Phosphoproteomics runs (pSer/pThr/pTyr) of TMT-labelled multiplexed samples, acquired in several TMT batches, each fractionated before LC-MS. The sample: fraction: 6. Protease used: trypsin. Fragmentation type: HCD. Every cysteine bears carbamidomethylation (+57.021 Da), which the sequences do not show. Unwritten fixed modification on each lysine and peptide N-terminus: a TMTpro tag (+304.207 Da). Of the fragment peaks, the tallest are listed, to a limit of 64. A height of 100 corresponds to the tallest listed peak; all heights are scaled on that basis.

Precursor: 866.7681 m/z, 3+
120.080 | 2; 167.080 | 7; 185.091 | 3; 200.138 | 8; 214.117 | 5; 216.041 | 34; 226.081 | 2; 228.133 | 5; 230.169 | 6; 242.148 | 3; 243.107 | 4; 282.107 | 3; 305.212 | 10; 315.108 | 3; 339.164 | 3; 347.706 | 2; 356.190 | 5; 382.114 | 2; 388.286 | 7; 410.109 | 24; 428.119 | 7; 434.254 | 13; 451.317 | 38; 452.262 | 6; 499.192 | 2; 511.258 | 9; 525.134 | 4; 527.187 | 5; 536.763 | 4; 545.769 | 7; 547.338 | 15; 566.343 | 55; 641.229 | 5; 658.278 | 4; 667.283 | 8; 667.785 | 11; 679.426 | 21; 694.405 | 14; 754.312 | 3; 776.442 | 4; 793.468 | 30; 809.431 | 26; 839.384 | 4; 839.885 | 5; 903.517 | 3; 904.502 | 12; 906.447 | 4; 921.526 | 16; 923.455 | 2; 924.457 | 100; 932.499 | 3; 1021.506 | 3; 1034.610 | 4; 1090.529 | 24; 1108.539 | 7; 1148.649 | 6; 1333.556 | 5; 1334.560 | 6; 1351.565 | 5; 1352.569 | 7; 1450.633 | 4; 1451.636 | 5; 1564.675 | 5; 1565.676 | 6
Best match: ELFDDPSY(+79.97)VNIQNLDK
Estimated confidence: likely
Lower-ranked matches: ELFDDPS(+79.97)YVNIQNLDK [long shot]
Measured neutral mass: 2597.282 Da
Peaks accounted for, taking the likeliest candidate:
120.080 Imm-F
167.080 internal-PS-H2O
185.091 internal-PS
200.138 internal-NI-CO
214.117 internal-VN
216.041 Imm-Y(ph)
228.133 internal-NI
242.148 internal-IQ
243.107 internal-QN
305.212 whole tag
356.190 internal-NIQ
410.109 internal-PSY(+79.97)-H2O
428.119 internal-PSY(+79.97)
434.254 b1
451.317 y1
452.262 y5-H2O^2
527.187 internal-PSY(+79.97)V
547.338 b2
566.343 y2
641.229 internal-PSY(+79.97)VN
679.426 y3
694.405 b3
754.312 internal-PSY(+79.97)VNI
776.442 y4-NH3
793.468 y4
809.431 b4
903.517 y5-H2O
904.502 y5-NH3
906.447 b5-H2O
921.526 y5
924.457 b5
1021.506 b6
1034.610 y6
1090.529 b7-H2O
1108.539 b7
1148.649 y7
1333.556 b8-H2O
1334.560 b8-H2O M+1
1351.565 b8
1352.569 b8 M+1
1450.633 b9
1451.636 b9 M+1
1564.675 b10
1565.676 b10 M+1